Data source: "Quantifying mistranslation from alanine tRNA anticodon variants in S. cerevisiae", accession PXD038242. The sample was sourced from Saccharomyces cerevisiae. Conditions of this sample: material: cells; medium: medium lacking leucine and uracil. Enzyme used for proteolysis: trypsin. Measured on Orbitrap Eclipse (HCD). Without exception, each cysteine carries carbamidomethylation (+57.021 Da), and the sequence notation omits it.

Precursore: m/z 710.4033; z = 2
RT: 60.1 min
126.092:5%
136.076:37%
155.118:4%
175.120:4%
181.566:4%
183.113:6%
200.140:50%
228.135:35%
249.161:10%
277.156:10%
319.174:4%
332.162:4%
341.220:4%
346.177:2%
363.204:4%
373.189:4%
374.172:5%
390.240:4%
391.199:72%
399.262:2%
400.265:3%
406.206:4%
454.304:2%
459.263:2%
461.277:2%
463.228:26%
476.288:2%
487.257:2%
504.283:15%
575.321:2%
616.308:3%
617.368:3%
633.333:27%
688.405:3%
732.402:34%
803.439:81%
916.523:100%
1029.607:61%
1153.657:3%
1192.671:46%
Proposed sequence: NLYIIAVK[Acetyl]GSGSR - 0.99
Modified residues: acetylation on K8
Molecular formula: C63H106N18O19
Error: +2.7 ppm
Cleavages seen: 10 of 12
From protein: Large ribosomal subunit protein uL14A (RPL23A, P0CX41)
Protein positions: 33-45
Organism: Saccharomyces cerevisiae
Neutral mass: 1418.792 Da
Fragment ions: 126.092 (immonium K(ac)-NH3), 136.076 (immonium Y), 175.120 (y1), 200.140 (a2), 228.135 (b2), 249.161 (int LY-CO), 277.156 (int LY), 319.174 (y3), 341.220 (int AVK[Acetyl]), 363.204 (a3), 373.189 (b3-H2O), 374.172 (b3-NH3), 390.240 (int LYI), 391.199 (b3), 406.206 (y4), 454.304 (int IAVK[Acetyl]), 461.277 (int YIIA), 463.228 (y5), 476.288 (a4), 487.257 (b4-NH3), 504.283 (b4), 616.308 (y6-NH3), 617.368 (b5), 633.333 (y6), 688.405 (b6), 732.402 (y7), 803.439 (y8), 916.523 (y9), 1029.607 (y10), 1192.671 (y11)